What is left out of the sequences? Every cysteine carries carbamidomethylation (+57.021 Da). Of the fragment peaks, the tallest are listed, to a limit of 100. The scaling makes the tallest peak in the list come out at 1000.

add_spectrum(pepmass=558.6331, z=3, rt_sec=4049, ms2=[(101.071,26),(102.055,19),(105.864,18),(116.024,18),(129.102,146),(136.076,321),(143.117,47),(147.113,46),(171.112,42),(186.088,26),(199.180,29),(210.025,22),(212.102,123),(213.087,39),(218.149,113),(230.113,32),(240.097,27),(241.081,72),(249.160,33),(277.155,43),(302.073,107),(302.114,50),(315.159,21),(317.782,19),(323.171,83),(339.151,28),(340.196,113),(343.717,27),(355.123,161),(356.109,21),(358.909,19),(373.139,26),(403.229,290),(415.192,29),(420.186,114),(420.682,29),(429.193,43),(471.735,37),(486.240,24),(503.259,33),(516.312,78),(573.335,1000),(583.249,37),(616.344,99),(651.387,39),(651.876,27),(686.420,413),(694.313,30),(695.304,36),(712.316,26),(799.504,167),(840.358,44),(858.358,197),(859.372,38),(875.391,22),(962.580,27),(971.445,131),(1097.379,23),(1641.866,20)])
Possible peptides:
* QEDPNKYLIGIGQAK (99%)
Mods: none
Formula: C74H120N20O24
Precursor error: -0.6 ppm
Share of listed intensity explained: 83%
Bonds covered: 9 of 14
Stretches of unproven order: Q1-D3, P4-K6, G12-Q13
Interpreted peaks: a1 at 101.071 | immonium E at 102.055 | y1-H2O at 129.102 | immonium Y at 136.076 | internal IG-CO at 143.117 | y1 at 147.113 | internal IG at 171.112 | internal GQ at 186.088 | internal PN at 212.102 | internal DP at 213.087 | y2 at 218.149 | a2 at 230.113 | b2-H2O at 240.097 | b2-NH3 at 241.081 | internal YL-CO at 249.160 | internal YL at 277.155 | internal PNK at 340.196 | y7^2 at 343.717 | b3-H2O at 355.123 | b3-NH3 at 356.109 | b3 at 373.139 | y4 at 403.229 | b7-H2O^2 at 429.193 | internal PNKY at 503.259 | y5 at 516.312 | y6 at 573.335 | internal PNKYL at 616.344 | y12^2 at 651.387 | y7 at 686.420 | b6-H2O at 694.313 | b6-NH3 at 695.304 | b6 at 712.316 | y8 at 799.504 | b7-NH3 at 858.358 | b7 at 875.391 | y9 at 962.580 | b8-NH3 at 971.445

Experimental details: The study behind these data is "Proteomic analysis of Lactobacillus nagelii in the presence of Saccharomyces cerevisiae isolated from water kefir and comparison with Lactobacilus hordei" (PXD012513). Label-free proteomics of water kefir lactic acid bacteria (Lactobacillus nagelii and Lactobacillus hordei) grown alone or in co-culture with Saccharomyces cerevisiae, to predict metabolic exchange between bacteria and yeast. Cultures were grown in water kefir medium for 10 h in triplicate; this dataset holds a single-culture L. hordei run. Conditions of this sample: organism: Liquorilactobacillus hordei; strain: TMW 1.1822; material: whole culture cells; treatment: none (single culture); time: 10 hour; medium: water kefir medium. The protease here was trypsin. For these measurements the instrument was Q Exactive HF and fragmentation was done by HCD.